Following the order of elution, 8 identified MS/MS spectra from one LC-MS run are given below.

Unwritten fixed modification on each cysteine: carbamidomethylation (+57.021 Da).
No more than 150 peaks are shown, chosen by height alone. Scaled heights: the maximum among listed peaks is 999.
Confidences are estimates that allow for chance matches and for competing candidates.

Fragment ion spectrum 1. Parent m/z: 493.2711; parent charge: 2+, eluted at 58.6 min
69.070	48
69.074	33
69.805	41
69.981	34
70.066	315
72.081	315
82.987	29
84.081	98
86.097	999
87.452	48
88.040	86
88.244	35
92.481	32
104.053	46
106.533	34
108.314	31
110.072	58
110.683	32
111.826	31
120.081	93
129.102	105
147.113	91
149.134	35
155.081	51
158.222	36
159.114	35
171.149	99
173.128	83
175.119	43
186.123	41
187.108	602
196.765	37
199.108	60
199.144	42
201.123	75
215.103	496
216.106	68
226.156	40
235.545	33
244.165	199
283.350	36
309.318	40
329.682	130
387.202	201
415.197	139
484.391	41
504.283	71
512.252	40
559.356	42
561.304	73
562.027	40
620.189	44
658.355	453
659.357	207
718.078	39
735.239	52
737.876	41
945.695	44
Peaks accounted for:
70.066,imm. P
72.081,imm. V
84.081,imm. K-17
86.097,imm. L/I
88.040,a1
129.102,y1-18
147.113,y1
155.081,internal PG
187.108,a2
215.103,b2
216.106,b2 13C
226.156,y2-18
244.165,y2
329.682,y6^2
415.197,internal PGPY
504.283,y4
512.252,internal PGPYP
561.304,y5
658.355,y6
659.357,y6 13C
Leading candidate: DVIPGPYPK [very high]

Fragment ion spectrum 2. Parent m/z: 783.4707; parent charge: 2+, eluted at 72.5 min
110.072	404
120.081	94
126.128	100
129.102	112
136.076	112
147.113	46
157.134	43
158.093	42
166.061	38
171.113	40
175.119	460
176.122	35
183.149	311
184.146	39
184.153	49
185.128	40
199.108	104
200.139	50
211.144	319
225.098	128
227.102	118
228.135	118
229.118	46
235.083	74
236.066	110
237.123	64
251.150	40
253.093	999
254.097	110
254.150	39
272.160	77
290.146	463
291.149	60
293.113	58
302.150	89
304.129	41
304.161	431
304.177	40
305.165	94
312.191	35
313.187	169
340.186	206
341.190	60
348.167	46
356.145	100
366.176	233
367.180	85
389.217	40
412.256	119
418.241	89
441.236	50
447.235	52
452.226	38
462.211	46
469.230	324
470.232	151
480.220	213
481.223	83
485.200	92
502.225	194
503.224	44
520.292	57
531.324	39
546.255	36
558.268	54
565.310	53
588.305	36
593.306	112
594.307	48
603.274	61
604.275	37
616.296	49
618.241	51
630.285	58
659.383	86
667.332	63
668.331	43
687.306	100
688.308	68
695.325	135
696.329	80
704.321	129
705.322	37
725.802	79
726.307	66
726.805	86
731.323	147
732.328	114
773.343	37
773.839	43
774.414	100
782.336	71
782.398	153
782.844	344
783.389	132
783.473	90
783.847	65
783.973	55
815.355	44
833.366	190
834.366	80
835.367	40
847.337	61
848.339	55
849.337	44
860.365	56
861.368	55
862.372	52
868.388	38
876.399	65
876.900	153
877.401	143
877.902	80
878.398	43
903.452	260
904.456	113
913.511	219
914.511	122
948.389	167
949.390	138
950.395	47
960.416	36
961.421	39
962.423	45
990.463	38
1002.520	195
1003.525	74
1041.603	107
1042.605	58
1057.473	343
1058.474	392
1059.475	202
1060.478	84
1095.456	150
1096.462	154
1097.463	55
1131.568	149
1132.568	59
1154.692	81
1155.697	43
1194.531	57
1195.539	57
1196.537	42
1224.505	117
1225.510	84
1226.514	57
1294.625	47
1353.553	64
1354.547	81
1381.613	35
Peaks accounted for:
157.134,a2
158.093,y1-17
175.119,y1
176.122,y1 13C
185.128,b2
304.161,y2
305.165,y2 13C
313.187,b3
412.256,b4
783.473,prec^2
783.973,prec^2 13C
913.511,y8
914.511,y8 13C
1041.603,y9
1042.605,y9 13C
1154.692,y10
1155.697,y10 13C
Leading candidate: AIQVIKPASILQER [high]
Likely interfering peptide: DHINLPGFAGQHPLCGPNDER/3 at m/z 782.04, with b2 253.093, b3 366.176, b4 480.220, b5 593.306, y5 630.285, y6 687.306, y7 847.337, y8 960.416, y9 1057.473, y10 1194.531

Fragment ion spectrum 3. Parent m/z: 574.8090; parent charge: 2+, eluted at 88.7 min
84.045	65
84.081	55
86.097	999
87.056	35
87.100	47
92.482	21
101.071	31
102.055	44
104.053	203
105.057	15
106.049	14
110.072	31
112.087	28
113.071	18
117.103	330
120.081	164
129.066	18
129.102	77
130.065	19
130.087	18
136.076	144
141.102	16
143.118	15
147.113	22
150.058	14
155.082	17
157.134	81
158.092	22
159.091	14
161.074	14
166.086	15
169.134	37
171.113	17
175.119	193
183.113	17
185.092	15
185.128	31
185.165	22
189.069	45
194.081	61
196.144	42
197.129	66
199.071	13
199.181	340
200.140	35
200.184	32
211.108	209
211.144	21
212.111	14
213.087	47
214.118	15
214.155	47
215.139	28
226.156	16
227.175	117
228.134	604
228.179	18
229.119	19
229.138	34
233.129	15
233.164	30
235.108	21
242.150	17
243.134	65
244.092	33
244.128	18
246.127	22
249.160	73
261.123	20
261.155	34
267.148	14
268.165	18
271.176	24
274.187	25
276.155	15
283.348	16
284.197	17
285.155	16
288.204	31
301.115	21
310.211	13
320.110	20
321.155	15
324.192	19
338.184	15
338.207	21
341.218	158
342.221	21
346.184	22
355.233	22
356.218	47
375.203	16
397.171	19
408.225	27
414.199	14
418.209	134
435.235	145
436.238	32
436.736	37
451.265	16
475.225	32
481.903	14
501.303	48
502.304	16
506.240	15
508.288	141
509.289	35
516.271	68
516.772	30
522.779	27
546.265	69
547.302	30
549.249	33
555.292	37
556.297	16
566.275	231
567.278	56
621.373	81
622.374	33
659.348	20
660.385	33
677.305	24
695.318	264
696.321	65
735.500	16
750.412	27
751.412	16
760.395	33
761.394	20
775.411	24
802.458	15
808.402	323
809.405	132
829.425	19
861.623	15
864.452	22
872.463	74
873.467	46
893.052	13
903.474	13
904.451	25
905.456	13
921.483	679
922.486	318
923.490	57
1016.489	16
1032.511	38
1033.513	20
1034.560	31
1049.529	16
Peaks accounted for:
84.045,imm. E-18
86.097,imm. L/I
87.100,imm. L/I 13C
101.071,imm. Q
102.055,imm. E
104.053,imm. M
105.057,imm. M 13C
112.087,imm. R-17
136.076,imm. Y
158.092,y1-17
175.119,y1
200.140,a2
211.108,b2-17
212.111,b2-17 13C
214.155,internal QL-28
215.139,internal LE-28
228.134,b2
229.138,b2 13C
233.129,internal PY-28
242.150,internal QL
243.134,internal LE
261.123,internal PY
321.155,y2-17
324.192,b3-17
338.184,y2
338.207,internal LLE-18
341.218,b3
342.221,b3 13C
355.233,internal QLL
356.218,internal LLE
418.209,y3-17
435.235,y3
436.238,y3 13C
516.271,y8-18^2
516.772,y8-18^2 13C
549.249,y4-17
566.275,y4
567.278,y4 13C
677.305,y5-18
695.318,y5
696.321,y5 13C
808.402,y6
809.405,y6 13C
903.474,y7-18
904.451,y7-17
905.456,y7-17 13C
921.483,y7
922.486,y7 13C
923.490,y7 13C2
1032.511,y8-17
1033.513,y8-17 13C
Leading candidate: VQLLEMPYR [very high]
Likely interfering peptide: LLGNELGYLR/2 at m/z 574.33, with b2 227.175, b3 284.197, y2 288.204, y3 451.265, y4 508.288, y5 621.373, y6 750.412, y7 864.452, y9 1034.560

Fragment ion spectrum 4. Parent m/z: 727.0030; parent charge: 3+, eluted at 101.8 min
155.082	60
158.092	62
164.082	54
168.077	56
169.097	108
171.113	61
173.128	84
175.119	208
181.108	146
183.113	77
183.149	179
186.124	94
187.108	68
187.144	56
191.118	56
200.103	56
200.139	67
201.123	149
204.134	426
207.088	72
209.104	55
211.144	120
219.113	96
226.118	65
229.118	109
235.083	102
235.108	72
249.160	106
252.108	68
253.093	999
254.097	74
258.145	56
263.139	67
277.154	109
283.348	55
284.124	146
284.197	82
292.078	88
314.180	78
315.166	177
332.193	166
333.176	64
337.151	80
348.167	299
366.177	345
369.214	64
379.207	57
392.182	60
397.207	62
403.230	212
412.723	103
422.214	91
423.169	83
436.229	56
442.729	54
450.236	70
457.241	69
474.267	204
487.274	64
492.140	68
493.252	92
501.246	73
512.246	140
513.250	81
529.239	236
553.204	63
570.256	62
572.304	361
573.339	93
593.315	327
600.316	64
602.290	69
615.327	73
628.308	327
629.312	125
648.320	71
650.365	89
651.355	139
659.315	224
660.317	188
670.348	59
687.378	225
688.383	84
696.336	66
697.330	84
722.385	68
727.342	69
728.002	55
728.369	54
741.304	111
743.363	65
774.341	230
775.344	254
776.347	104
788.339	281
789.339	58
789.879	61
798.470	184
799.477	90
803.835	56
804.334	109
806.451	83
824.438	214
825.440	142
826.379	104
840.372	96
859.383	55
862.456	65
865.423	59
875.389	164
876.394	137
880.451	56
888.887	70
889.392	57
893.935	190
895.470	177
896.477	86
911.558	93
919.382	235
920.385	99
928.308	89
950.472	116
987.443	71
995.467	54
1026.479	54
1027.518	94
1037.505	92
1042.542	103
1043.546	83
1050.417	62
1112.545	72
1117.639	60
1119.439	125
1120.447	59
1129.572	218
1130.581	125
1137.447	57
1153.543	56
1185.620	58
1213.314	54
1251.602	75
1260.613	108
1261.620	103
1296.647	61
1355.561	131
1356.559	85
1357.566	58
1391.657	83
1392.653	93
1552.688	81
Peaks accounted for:
171.113,internal VA
181.108,internal AH-28
186.124,y2-18
187.108,y2-17
191.118,internal FA-28
200.103,internal AQ
201.123,internal DI-28
204.134,y2
209.104,internal AH
219.113,internal FA
229.118,internal DI
235.083,b2-18
235.108,internal SF
249.160,internal IY-28
252.108,internal HN
253.093,b2
254.097,b2 13C
263.139,internal YV
277.154,internal IY
292.078,internal CM
314.180,y3-18
315.166,y3-17
332.193,y3
348.167,b3-18
366.177,b3
392.182,internal DIY
403.230,y4
412.723,y8^2
422.214,internal AHNV
423.169,internal YVC
457.241,y5-17
474.267,y5
501.246,a4
529.239,b4
573.339,y6
600.316,a5
628.308,b5
629.312,b5 13C
670.348,y7-17
687.378,y7
688.383,y7 13C
696.336,y13^2
788.339,b6
789.339,b6 13C
803.835,b13^2
824.438,y8
825.440,y8 13C
888.887,b15^2
889.392,b15^2 13C
895.470,y9
896.477,y9 13C
919.382,b7
920.385,b7 13C
1042.542,y10
1043.546,y10 13C
1050.417,b8
1112.545,y11-17
1119.439,b9-18
1120.447,b9-18 13C
1129.572,y11
1130.581,y11 13C
1137.447,b9
1260.613,y12
1261.620,y12 13C
1355.561,b11
1356.559,b11 13C
1357.566,b11 13C2
1391.657,y13
1392.653,y13 13C
Leading candidate: HDIYVCMMSFAHNVAAQGK [very high]

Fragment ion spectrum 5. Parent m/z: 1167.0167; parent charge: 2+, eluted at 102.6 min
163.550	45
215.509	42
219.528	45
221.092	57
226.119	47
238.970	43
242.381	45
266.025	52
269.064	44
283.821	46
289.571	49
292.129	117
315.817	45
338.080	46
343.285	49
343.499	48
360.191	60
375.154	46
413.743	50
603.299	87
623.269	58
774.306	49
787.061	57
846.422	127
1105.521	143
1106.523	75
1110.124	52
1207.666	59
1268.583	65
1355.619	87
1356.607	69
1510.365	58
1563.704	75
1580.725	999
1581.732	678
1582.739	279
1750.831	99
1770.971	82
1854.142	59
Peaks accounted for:
221.092,b2
226.119,internal PQ
292.129,b3
603.299,y4
846.422,y7
1105.521,y9
1106.523,y9 13C
1268.583,y10
1355.619,y11
1563.704,y13-17
1580.725,y13
1581.732,y13 13C
1582.739,y13 13C2
1750.831,y15
Leading candidate: YGAMCGLPQSYCVSGVNQWR [high]

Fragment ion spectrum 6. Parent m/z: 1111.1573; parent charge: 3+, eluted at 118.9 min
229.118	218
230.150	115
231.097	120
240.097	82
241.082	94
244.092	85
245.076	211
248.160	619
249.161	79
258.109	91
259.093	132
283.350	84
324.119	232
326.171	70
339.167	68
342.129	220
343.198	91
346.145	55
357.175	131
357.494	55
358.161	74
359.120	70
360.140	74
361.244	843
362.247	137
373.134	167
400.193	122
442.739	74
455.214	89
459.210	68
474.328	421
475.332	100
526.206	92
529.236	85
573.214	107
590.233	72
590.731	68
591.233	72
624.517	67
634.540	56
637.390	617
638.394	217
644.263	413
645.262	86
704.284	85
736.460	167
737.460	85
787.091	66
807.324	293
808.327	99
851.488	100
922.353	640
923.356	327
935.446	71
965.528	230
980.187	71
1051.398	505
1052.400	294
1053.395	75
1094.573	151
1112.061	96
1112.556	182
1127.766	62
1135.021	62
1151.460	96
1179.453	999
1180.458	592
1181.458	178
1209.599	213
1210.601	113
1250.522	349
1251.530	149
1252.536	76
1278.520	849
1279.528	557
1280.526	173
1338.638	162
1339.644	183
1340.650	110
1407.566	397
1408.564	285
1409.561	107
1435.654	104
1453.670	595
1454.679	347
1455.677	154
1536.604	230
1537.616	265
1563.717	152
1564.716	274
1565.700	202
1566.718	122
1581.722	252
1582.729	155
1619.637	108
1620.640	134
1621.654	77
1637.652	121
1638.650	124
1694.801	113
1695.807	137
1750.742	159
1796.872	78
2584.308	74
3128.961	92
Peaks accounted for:
229.118,internal VE
230.150,y2-18
231.097,internal ET
240.097,internal EQ-18
241.082,internal EE-18
244.092,internal QD
245.076,internal DE
248.160,y2
249.161,y2 13C
258.109,internal EQ
259.093,internal EE
339.167,internal EQV-18
342.129,internal EET-18
343.198,internal TLQ
357.175,internal EQV
358.161,internal VEE
359.120,internal DEN
360.140,internal EET
361.244,y3
362.247,y3 13C
373.134,internal QDE
400.193,b3
459.210,internal VEET
474.328,y4
475.332,y4 13C
526.206,b8^2
529.236,b4
590.233,b9^2
590.731,b9^2 13C
591.233,b9^2 13C2
637.390,y5
638.394,y5 13C
644.263,b5
645.262,b5 13C
704.284,b11^2
736.460,y6
737.460,y6 13C
807.324,b6
808.327,b6 13C
851.488,y7
922.353,b7
923.356,b7 13C
965.528,y8
1051.398,b8
1052.400,b8 13C
1053.395,b8 13C2
1094.573,y9
1151.460,a9
1179.453,b9
1180.458,b9 13C
1181.458,b9 13C2
1209.599,y10
1210.601,y10 13C
1250.522,a10
1251.530,a10 13C
1252.536,a10 13C2
1278.520,b10
1279.528,b10 13C
1280.526,b10 13C2
1338.638,y11
1339.644,y11 13C
1340.650,y11 13C2
1407.566,b11
1408.564,b11 13C
1409.561,b11 13C2
1435.654,y12-18
1453.670,y12
1454.679,y12 13C
1455.677,y12 13C2
1536.604,b12
1537.616,b12 13C
1563.717,y13-18
1564.716,y13-18 13C
1581.722,y13
1582.729,y13 13C
1619.637,b13-18
1620.640,b13-17
1621.654,b13-17 13C
1637.652,b13
1638.650,b13 13C
1694.801,y14
1695.807,y14 13C
1750.742,b14
Leading candidate: RQDEDYDEQVEETLQDEDENDVYILTK [very high]

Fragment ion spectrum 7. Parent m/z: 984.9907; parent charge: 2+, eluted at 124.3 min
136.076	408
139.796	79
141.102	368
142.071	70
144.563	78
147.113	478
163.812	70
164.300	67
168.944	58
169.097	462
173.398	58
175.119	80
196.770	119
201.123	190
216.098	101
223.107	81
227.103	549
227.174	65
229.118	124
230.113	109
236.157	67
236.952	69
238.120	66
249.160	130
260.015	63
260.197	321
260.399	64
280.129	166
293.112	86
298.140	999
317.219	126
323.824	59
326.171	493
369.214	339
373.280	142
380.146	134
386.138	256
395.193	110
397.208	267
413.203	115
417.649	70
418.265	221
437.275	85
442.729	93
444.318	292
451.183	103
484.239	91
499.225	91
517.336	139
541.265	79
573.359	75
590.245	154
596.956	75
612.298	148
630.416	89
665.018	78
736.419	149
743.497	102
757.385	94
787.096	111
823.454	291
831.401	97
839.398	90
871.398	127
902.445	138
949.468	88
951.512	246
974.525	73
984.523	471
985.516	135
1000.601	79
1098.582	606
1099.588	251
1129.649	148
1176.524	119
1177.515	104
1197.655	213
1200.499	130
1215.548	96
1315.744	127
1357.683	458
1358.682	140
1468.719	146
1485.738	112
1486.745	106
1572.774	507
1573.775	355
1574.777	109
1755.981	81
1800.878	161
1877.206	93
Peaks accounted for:
136.076,imm. Y
141.102,a2
147.113,y1
169.097,b2
201.123,internal EV-28
216.098,internal SQ
227.103,internal PE
227.174,internal IL
229.118,internal EV
260.197,y2
280.129,b3-18
293.112,internal YE
298.140,b3
326.171,internal PEV
369.214,a4
373.280,y3
380.146,internal SYE
397.208,b4
413.203,internal PEVS
444.318,y4
451.183,internal SYEA
484.239,b5
573.359,y5
612.298,b6
736.419,y6
823.454,y7
871.398,b8
949.468,y16^2
951.512,y8
1098.582,y9
1099.588,y9 13C
1197.655,y10
1215.548,b11-18
1357.683,y11
1358.682,y11 13C
1468.719,y12-17
1485.738,y12
1486.745,y12 13C
1572.774,y13
1573.775,y13 13C
1574.777,y13 13C2
1800.878,y15
Leading candidate: APEVSQCVFQSYEAILK [very high]
Likely interfering peptide: QTAPIHAEAPEFTDMSVEQEILVTGIK/3 at m/z 985.49, with b2 230.113, y3 317.219, y4 418.265, y5 517.336, y6 630.416, y7 743.497, y9 1000.601, y10 1129.649, y12 1315.744

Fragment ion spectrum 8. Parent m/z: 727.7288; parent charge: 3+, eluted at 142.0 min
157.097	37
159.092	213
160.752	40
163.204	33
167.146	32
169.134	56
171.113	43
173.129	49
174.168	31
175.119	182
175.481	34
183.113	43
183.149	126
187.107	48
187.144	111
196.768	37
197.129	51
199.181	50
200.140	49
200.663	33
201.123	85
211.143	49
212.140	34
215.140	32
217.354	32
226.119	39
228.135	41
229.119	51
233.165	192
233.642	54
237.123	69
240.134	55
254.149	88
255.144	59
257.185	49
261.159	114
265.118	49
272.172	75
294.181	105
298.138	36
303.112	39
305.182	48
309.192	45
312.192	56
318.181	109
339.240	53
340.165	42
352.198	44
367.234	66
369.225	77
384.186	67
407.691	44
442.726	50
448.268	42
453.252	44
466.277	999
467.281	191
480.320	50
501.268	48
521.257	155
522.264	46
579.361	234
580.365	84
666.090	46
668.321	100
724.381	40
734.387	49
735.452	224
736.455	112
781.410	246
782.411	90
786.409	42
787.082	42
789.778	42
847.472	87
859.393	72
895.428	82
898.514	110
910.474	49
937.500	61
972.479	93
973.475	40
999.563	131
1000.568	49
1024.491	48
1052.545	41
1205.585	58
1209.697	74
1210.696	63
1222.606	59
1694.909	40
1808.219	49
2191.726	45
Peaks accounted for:
157.097,internal VG
159.092,imm. W
175.119,y1
183.149,internal IP-28
187.107,internal SV
187.144,internal IT-28
197.129,internal IT-18
201.123,internal DI-28
211.143,internal IP
215.140,internal IT
229.119,internal DI
233.642,y4^2
237.123,internal TY-28
255.144,y2-17
265.118,internal TY
272.172,y2
294.181,internal PIT-18
312.192,internal PIT
352.198,y3-17
367.234,internal GVLP
369.225,y3
384.186,b5-18
448.268,y4-18
466.277,y4
467.281,y4 13C
501.268,b6
579.361,y5
580.365,y5 13C
735.452,y7
736.455,y7 13C
859.393,b9
898.514,y8
972.479,b10
973.475,b10 13C
999.563,y9
1000.568,y9 13C
1209.697,y11
1210.696,y11 13C
Leading candidate: AGSSVVGWDIPITYGVLPPPR [very high]

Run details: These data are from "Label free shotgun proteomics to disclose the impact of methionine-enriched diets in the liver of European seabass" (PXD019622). Organism of origin: Dicentrarchus labrax. The peptides result from digestion with trypsin. Instrument: Q Exactive.